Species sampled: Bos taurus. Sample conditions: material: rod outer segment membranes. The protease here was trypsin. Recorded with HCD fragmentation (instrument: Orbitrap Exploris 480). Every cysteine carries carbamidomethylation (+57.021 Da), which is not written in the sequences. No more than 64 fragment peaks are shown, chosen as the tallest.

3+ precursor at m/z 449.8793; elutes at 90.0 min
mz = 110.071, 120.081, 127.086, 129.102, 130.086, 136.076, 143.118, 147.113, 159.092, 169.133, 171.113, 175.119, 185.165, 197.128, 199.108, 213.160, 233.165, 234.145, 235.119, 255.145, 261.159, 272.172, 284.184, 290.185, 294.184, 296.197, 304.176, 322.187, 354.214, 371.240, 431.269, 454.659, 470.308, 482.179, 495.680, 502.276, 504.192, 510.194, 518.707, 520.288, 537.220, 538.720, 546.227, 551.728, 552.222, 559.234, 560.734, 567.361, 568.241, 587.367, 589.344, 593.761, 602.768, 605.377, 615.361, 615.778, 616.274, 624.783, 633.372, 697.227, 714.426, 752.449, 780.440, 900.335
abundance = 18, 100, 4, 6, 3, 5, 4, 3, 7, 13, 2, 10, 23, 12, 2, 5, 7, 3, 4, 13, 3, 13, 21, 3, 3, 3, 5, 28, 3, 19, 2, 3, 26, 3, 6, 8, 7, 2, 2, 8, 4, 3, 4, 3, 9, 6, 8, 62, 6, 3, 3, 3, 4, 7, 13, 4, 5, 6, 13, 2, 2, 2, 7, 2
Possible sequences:
1) VIVWDSFTTNK with a calcium ion in place of two protons (+37.947 Da); the site is not settled (unlikely)
Measured neutral mass: 1346.616 Da
Annotated peaks:
147.113: y1+
261.159: y2+
518.707: y8++
568.241: y9++
624.783: y10++
213.160: b2+
129.102: y1-H2O+
130.086: y1-NH3+
510.194: y8-NH3++
559.234: y9-H2O++
615.778: y10-H2O++
616.274: y10-NH3++
185.165: a2+
120.081: F immonium
159.092: W immonium